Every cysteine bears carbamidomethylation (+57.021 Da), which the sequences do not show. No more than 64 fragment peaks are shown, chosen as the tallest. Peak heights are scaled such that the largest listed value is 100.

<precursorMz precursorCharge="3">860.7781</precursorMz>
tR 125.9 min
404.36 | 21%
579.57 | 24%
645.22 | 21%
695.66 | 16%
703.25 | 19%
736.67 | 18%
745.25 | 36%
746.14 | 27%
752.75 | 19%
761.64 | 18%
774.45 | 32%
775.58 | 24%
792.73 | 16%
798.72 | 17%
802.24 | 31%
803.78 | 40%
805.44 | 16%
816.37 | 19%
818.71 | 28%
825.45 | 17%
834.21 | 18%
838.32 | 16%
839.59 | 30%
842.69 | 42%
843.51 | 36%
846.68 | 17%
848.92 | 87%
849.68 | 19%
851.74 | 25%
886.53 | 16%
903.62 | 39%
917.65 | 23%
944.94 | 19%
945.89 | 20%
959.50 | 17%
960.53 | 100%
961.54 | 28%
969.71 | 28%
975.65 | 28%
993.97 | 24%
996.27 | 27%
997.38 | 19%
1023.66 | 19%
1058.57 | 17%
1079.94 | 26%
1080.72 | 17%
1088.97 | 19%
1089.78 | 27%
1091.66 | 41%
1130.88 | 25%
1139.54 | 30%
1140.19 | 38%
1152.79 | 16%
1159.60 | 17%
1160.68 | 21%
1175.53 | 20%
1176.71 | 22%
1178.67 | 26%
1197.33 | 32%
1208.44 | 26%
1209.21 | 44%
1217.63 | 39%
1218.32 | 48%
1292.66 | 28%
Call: FEKGETIAVTVLNSMGEEQITGVK, 0.99
PTMs: none
Formula: C112H186N28O39S
Calculated mass: 2579.3153 Da
Explained intensity: 42%
Bonds covered: 13 of 23
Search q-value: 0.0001
Stretches of unproven order: F1-E2, K3-T6, A8-V9, T10-V11, E18-I20, G22-K24
Labelled peaks:
- y4+, 404.36
- y7+, 774.45
- y8+, 903.62
- y9+, 960.53
- y10+, 1091.66
- y11+, 1178.67
- y12+, 1292.66
- y15++, 803.78
- y18++, 944.94
- y22++, 1152.79
- b7+, 805.44
- b9+, 975.65
- b11+, 1175.53
- b14++, 745.25
- b16++, 839.59
- b21++, 1139.54
- y8-NH3+, 886.53
- y11-H2O+, 1160.68
- b10-H2O+, 1058.57
- b14-H2O++, 736.67
- b19-H2O++, 1023.66
- b12++ or y6+, 645.22
- y21++ or b20++, 1088.97
- b23++ or y23++, 1217.63
- y9+ isotope, 961.54

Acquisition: Organism(s): Magallana gigas. The sample: material: gill mitochondria; extract: phosphoprotein-enriched mitochondrial proteins. Digest: trypsin. The method of fragmentation was CID. Fragment m/z values are accurate only to about 0.5.